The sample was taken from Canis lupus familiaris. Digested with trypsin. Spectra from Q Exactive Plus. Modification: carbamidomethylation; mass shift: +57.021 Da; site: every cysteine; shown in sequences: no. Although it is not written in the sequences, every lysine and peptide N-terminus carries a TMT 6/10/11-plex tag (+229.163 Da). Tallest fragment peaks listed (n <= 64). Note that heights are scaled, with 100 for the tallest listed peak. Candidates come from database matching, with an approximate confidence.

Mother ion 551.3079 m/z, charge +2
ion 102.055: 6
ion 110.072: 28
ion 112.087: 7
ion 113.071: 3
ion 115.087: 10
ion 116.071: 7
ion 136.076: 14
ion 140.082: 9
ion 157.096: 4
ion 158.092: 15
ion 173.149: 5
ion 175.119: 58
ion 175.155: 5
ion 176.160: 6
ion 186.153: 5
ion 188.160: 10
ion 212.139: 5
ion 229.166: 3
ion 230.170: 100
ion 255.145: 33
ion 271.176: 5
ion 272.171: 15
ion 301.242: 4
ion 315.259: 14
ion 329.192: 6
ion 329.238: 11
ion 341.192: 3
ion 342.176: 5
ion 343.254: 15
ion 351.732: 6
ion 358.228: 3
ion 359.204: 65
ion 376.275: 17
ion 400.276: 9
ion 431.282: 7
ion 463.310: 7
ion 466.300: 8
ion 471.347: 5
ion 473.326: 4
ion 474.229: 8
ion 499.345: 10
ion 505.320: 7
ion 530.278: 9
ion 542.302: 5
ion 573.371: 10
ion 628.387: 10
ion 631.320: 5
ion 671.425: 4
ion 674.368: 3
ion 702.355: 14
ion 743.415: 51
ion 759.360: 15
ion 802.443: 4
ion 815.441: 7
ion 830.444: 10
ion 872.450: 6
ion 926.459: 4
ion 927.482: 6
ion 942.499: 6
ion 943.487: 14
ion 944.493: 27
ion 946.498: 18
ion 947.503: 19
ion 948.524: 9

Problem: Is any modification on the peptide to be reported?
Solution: No, there is none to report.

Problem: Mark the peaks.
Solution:
y1 +R	175.119
y2 +P	272.171
y3 +S	359.204
y4 +D	474.229
y7 +GVE	759.360
b1 +I	343.254
b2 +G	400.276
b3 +V	499.345
b4 +E	628.387
b5 +D	743.415
b6 +S	830.444
y1-NH3	158.092
y2-NH3	255.145
y3-H2O	341.192
y3-NH3	342.176
a1	315.259
a3	471.347
parent-H2O 2+	542.302
GV internal	157.096
imm E	102.055
imm R-NH3	112.087
tag ion	230.170

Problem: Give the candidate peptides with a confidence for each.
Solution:
  IGVEDSPR (99%)

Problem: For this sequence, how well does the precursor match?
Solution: Taking 551.3087 as the calculated m/z, the error equals -1.5 ppm.

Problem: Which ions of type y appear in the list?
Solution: y1, y2, y3, y4 and y7.